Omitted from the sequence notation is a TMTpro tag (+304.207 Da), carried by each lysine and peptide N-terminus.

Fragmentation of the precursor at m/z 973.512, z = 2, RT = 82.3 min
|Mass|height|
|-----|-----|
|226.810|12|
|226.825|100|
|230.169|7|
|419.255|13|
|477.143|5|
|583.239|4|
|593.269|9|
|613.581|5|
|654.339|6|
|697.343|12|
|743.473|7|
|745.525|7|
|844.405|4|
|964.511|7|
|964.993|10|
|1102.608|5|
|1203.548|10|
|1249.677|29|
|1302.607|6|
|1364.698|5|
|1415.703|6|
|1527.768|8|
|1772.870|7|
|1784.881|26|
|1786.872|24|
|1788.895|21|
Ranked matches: {"NYDFETEVLVASVR": "99%"}
Mods: only the fixed ones | Theoretical neutral mass: 1945.0117 Da | Share of listed intensity explained: 35% | Species: Bdellovibrio bacteriovorus | Measured neutral mass: 1945.009 Da
Peak assignments:
b1	419.255
b3	697.343
y7	743.473
b4	844.405
p-18^2+	964.511
p-17^2+	964.993
y10	1102.608
b7	1203.548
y11	1249.677
b8	1302.607
y12	1364.698
b9	1415.703
y13	1527.768

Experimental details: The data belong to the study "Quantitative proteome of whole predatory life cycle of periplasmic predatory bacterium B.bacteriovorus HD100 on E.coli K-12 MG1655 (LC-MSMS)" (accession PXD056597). Species of origin: Bdellovibrio bacteriovorus HD100. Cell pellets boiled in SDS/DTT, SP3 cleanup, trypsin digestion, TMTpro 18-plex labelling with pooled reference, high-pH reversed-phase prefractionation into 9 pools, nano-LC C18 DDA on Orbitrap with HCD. Experimental condition: strain: HD100 and K-12 MG1655; material: cell pellet; genotype: wild type; medium: Ca/HEPES buffer. Protease used: trypsin. Measurements were performed with Orbitrap Fusion Lumos as the instrument.